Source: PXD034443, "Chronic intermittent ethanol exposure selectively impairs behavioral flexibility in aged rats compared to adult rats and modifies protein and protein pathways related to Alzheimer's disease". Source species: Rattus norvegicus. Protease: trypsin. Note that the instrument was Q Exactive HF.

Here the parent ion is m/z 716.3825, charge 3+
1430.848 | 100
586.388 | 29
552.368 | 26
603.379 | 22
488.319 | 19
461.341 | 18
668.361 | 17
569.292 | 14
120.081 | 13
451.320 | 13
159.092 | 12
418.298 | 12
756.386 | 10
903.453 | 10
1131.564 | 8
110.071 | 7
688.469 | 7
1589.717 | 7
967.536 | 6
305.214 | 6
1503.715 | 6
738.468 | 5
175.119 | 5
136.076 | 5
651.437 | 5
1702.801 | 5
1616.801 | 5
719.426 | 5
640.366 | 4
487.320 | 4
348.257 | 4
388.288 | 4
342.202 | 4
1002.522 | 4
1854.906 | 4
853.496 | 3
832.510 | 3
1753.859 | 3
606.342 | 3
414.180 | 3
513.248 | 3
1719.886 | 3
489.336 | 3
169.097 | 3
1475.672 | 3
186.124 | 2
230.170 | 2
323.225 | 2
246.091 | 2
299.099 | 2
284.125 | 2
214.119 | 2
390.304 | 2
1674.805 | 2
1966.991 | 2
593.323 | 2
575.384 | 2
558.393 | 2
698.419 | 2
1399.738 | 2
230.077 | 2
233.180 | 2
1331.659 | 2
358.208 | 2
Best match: (+304.21)-LC(+47.98)VPAMNVNDSVTK(+304.21), probability 0.90
Modifications: a TMTpro tag on the N-terminus, trioxidation on C2 and a TMTpro tag on K14; Chemical formula: C78[13C]14H157N19[15N]4O30S2; Monoisotopic mass: 2146.1259 Da; Precursor error: -0.1 ppm; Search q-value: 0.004; Residues whose order the peaks leave open: P4-V8
Ion assignments:
mz,ion
305.214,intact tag
390.304,a1
414.180,PAMN internal
418.298,b1
451.320,y1
513.248,PAMNV internal
552.368,y2
569.292,b2
640.366,a3
651.437,y3
668.361,b3
738.468,y4
853.496,y5
967.536,y6